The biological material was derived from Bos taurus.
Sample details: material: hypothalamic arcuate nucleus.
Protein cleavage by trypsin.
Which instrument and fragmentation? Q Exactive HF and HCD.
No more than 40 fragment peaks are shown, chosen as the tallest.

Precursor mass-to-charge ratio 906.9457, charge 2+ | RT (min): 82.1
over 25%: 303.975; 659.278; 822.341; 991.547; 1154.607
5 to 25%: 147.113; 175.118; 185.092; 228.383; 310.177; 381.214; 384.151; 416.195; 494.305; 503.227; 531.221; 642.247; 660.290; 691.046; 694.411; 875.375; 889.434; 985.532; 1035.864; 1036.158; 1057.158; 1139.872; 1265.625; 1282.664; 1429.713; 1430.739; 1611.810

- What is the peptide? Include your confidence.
  DPGNFQYPAETVLAYK
P(correct): 99%

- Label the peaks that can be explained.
  147.11 → y1+
185.09 → a2+
310.18 → y2+
381.21 → y3+
384.15 → b4+
416.20 → internal-PGNF
503.23 → a5+
531.22 → b5+
642.25 → b6-NH3+
659.28 → b6+
694.41 → y6+
822.34 → b7+
991.55 → y9+
1154.61 → y10+
1265.63 → y11-NH3+
1282.66 → y11+

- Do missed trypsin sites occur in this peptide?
  No site was missed.

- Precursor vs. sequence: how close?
  Theoretical m/z 906.9438; mass error +2.1 ppm.

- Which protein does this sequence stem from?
  NAD(P)H dehydrogenase [quinone] 1 (NQO1, A0AAA9TJ11), residues 97 to 112.